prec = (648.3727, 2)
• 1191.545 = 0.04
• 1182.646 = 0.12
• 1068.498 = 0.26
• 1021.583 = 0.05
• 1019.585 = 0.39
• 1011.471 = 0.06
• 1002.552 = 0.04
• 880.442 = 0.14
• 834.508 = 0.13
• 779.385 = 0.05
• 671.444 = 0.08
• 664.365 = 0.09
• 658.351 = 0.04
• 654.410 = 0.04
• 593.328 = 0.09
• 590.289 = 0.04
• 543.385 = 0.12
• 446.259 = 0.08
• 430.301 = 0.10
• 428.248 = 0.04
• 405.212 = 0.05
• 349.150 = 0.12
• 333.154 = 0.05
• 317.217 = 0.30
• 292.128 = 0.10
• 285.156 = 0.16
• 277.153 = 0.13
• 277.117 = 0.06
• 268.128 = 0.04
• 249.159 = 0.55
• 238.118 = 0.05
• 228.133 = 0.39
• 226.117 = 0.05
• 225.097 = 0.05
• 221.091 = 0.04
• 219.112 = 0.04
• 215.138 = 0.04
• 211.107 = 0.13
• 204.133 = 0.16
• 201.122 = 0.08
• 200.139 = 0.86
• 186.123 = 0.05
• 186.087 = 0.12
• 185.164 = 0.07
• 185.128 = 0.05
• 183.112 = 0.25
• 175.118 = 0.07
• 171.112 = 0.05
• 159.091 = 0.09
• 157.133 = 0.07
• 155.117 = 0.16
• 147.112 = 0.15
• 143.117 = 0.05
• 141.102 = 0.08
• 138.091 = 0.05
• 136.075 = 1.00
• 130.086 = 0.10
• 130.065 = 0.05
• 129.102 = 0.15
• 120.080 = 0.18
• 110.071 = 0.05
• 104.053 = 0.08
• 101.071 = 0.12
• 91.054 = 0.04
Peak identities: 147.112 -> y1 | 317.217 -> y3 | 430.301 -> y4 | 543.385 -> y5 | 671.444 -> y6 | 834.508 -> y7 | 1019.585 -> y9 | 1182.646 -> y10 | 277.153 -> b2 | 129.102 -> y1-H2O | 130.086 -> y1-NH3 | 654.410 -> y6-NH3 | 1002.552 -> y9-NH3 | 249.159 -> a2 | 349.150 -> internal YGQ | 405.212 -> internal YQL | 101.071 -> imm(Q) | 136.075 -> imm(Y)
First choice: IYGQYQLLGIK (very likely, 95%)
Molecular formula: C62H98N14O16
Theoretical neutral mass: 1294.7285 Da
Mass error: +1.8 ppm
Matched intensity: 43%
Organism: Homo sapiens
Measured neutral mass: 1294.731 Da

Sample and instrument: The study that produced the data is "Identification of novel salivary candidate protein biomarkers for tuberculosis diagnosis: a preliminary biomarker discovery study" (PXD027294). organism=Homo sapiens. Proteolysis was carried out with trypsin. Tandem mass spectra were obtained on Q Exactive by means of HCD fragmentation.